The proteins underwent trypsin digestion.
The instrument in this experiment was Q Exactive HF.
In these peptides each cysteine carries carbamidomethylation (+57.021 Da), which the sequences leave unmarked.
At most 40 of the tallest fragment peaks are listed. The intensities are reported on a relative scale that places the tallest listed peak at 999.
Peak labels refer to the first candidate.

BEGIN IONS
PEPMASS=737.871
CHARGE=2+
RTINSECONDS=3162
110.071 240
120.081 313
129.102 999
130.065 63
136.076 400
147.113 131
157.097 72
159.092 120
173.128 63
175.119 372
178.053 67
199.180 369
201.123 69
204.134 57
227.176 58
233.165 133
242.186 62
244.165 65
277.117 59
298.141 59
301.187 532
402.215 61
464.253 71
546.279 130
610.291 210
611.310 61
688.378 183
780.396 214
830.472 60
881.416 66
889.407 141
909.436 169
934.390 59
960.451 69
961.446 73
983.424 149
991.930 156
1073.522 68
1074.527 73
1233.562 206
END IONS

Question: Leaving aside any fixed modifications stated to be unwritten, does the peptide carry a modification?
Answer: No.

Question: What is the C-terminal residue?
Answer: Lysine, i.e. K.

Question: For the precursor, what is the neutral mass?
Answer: 1473.727 Da, from (m/z − 1.00728) × 2.

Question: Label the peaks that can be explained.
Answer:
- 147.11: y1+
- 204.13: y2+
- 301.19: y3+
- 464.25: y4+
- 611.31: y5+
- 889.41: y7+
- 960.45: y8+
- 1073.52: y9+
- 1233.56: y10+
- 242.19: b2+
- 402.22: b3+
- 129.10: y1-H2O+
- 120.08: imm(F)
- 136.08: imm(Y)
- 1074.53: y9+ iso1

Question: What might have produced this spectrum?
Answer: LKCLAYDFYPGK (99%)